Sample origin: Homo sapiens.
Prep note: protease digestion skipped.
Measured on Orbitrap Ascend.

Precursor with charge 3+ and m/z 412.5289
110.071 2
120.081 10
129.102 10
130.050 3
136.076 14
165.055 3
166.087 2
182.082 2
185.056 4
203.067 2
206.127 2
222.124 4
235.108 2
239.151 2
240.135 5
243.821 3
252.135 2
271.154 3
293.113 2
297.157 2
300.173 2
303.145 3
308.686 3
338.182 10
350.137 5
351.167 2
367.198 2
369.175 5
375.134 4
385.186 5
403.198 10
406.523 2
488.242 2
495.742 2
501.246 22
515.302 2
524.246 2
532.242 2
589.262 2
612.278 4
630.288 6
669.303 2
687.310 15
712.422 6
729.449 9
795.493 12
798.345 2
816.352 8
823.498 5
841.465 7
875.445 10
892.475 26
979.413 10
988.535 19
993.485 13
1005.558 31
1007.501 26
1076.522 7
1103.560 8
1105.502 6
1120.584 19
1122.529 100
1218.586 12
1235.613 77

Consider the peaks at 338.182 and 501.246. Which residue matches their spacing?
The gap amounts to 163.064; the matching residue is tyrosine (Y) at residue mass 163.063.

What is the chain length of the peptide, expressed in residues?
It has 9 residues.

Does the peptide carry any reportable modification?
No, nothing to report.

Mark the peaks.
501.246 y3
687.310 y5
136.076 imm(Y)
338.182 y2
120.081 b2-18^2+
979.413 y7
403.198 b3-17
816.352 y6
630.288 y4
240.135 b2-17
350.137 int. YEG
612.278 y4-18
239.151 b2-18
406.523 precursor-18^3+
669.303 y5-18
182.082 y1
532.242 b4-17
589.262 b5-17
798.345 y6-18

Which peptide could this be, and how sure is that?
QKYEGEYRY
Confidence: 99%
Not ruled out: none

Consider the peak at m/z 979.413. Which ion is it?
m/z 979.413 is due to y7, that is, the last 7 residues (YEGEYRY), charge 1+.

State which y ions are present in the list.
y1, y2, y3, y4, y5, y6 and y7.

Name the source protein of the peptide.
ATP-binding cassette sub-family D member 3 (ABCD3, P28288), residues 259 to 267.